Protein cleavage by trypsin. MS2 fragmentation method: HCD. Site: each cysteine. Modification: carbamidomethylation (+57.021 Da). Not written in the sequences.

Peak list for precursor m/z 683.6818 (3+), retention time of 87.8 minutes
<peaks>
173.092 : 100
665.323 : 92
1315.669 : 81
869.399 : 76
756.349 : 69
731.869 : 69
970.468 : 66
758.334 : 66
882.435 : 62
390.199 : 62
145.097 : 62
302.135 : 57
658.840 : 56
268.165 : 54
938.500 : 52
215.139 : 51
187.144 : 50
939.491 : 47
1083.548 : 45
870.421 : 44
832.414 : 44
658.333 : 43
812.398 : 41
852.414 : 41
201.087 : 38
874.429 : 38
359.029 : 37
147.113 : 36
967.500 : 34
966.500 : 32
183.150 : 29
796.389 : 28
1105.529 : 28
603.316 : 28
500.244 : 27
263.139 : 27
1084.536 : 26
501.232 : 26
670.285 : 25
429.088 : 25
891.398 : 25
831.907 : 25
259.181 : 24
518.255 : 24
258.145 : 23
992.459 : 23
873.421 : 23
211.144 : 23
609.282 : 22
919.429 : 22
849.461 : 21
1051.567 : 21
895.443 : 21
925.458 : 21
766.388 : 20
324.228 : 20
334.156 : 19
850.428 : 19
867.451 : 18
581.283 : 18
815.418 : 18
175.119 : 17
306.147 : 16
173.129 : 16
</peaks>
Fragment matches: b2 = 173.09, y5 = 665.32, y7 = 869.40, b7 = 756.35, y8 = 970.47, y15++ = 882.44, y3 = 390.20, a2 = 145.10, b3-H2O = 268.17, a9 = 938.50, int. TI = 215.14, int. TI-CO = 187.14, y9 = 1083.55, y14++ M+1 = 832.41, y6 = 812.40, y1 = 147.11, b9 M+1 = 967.50, b9 = 966.50, int. PI-CO = 183.15, y13++ = 796.39, y4-H2O = 500.24, y4-NH3 = 501.23, y14++ = 831.91, y4 = 518.26, y2-H2O = 258.15, y15-H2O++ = 873.42, int. PI = 211.14, b6 = 609.28, int. PIL = 324.23, int. TGF = 306.15
Possible sequences:
1) ATITAEFPILTGFFQNEK with a sodium ion in place of a proton (+21.982 Da); the site is not settled (prob. 90%)
Measured neutral mass: 2048.024 Da